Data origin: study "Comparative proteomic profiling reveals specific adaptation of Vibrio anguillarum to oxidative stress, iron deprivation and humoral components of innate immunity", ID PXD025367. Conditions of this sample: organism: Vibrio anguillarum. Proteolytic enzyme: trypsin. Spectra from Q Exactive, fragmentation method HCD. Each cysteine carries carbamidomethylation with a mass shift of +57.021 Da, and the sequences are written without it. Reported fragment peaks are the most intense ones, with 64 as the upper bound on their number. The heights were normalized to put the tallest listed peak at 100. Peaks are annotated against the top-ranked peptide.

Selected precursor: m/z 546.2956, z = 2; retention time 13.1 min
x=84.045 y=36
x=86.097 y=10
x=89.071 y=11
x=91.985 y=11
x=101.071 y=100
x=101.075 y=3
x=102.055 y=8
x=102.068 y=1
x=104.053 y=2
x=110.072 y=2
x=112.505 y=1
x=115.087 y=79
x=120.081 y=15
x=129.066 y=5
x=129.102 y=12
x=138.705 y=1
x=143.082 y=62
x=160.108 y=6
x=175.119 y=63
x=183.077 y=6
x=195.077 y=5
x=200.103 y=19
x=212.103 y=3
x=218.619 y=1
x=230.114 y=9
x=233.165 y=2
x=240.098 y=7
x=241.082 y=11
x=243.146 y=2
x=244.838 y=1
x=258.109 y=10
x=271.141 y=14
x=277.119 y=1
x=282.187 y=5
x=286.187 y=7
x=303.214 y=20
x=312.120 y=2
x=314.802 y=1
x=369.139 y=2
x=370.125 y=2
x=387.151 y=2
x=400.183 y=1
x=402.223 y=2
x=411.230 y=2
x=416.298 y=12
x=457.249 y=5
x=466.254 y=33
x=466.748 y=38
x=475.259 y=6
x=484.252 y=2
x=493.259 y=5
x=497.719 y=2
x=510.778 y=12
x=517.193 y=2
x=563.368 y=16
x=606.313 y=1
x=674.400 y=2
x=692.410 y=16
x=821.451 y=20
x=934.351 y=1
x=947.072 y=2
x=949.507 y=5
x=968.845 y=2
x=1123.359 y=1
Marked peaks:
| m/z | ion |
|---|---|
| 101.071 | Imm-Q |
| 115.087 | a2 |
| 175.119 | y1 |
| 143.082 | b2 |
| 466.748 | y7-NH3++ |
| 84.045 | Imm-E-H2O |
| 466.254 | y7-H2O++ |
| 821.451 | y6 |
| 303.214 | y2 |
| 200.103 | int AQ |
| 692.410 | y5 |
| 563.368 | y4 |
| 120.081 | Imm-F |
| 271.141 | b3 |
| 416.298 | y3 |
| 510.778 | y8++ |
| 86.097 | Imm-L/I |
| 258.109 | int QE |
| 230.114 | int QE-CO |
| 102.055 | Imm-E |
| 240.098 | int QE-H2O |
| 286.187 | y2-NH3 |
| 475.259 | y7++ |
| 282.187 | y4++ |
| 949.507 | y7 |
| 402.223 | y6-H2O++ |
| 387.151 | int QEE |
| 369.139 | int QEE-H2O |
| 243.146 | a3 |
| 674.400 | y5-H2O |
| 411.230 | y6++ |
| 277.119 | int EF |
| 400.183 | b4 |
Interpretation: AAQEEFIKR (99%)
Mods: none | Chemical formula: C48H78N14O15 | Matched intensity: 85% | Backbone bonds with an ion: 8 of 8 | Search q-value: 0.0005 | Precursor neutral mass: 1090.577 Da